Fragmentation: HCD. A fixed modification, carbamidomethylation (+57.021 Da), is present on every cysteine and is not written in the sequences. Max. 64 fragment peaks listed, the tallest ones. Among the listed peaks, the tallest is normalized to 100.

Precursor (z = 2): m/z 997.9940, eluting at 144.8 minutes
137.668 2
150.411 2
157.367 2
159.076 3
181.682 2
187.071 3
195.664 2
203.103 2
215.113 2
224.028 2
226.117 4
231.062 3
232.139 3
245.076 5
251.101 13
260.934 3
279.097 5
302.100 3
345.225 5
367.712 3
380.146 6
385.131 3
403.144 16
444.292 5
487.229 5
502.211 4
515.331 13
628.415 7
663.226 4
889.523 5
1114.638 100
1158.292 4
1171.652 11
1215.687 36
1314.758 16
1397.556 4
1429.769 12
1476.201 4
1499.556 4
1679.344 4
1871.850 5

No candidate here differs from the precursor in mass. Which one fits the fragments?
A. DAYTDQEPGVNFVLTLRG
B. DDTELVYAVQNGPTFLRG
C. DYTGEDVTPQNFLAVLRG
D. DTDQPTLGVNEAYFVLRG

Best fit: C

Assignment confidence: high
Peak identities: int TG at 159.076, int GE at 187.071, y2-NH3 at 215.113, int PQ at 226.117, y2 at 232.139, int ED at 245.076, a2 at 251.101, b2 at 279.097, int GED at 302.100, y3 at 345.225, b3 at 380.146, int TGED at 403.144, y4 at 444.292, int PQNF at 487.229, y5 at 515.331, y6 at 628.415, b6-H2O at 663.226, y8 at 889.523, y10 at 1114.638, y11 at 1215.687, y12 at 1314.758, y13 at 1429.769